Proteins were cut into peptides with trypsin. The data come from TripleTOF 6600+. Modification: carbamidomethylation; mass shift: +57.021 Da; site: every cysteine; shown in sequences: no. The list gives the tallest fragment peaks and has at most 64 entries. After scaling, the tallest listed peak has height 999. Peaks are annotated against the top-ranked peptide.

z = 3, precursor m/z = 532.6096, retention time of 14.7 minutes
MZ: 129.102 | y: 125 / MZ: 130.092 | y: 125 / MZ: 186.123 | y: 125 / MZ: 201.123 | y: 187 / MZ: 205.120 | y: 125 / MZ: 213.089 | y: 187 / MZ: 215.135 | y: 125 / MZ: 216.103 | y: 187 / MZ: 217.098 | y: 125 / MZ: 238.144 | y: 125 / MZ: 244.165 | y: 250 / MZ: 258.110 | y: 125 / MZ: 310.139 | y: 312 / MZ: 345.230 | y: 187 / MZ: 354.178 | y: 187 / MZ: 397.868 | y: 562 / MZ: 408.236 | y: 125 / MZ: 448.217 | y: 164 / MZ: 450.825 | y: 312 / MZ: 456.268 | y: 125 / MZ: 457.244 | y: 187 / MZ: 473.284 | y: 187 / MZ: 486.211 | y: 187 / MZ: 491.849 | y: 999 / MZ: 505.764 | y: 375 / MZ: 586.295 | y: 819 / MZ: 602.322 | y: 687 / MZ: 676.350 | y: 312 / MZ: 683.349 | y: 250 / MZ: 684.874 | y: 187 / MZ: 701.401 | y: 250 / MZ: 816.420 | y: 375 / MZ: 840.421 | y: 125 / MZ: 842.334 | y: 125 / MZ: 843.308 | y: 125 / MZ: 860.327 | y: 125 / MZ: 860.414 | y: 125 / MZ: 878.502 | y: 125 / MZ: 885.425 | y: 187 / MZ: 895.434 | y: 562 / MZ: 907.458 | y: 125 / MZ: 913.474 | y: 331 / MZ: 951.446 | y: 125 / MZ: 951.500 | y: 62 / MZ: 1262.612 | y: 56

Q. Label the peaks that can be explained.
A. 345.230 is y3; 473.284 is y4; 602.322 is y5; 701.401 is y6; 816.420 is y7; 913.474 is y8; 457.244 is y8^2; 505.764 is y9^2; 586.295 is b5; 683.349 is b6; 895.434 is b8; 448.217 is b8^2; 213.089 is int. DP; 258.110 is int. EQ; 310.139 is int. DPP

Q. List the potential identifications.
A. SQRVDPPDVEQLGR
Posterior probability: 99%

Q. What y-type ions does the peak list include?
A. y3, y4, y5, y6, y7, y8 and y9.

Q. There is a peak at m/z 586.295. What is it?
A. m/z 586.295 is identified as b5, representing the first 5 residues (SQRVD), charge 1+.

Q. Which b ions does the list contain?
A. b5, b6 and b8.

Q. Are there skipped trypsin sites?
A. Cleavage did not occur after R3; the total is 1.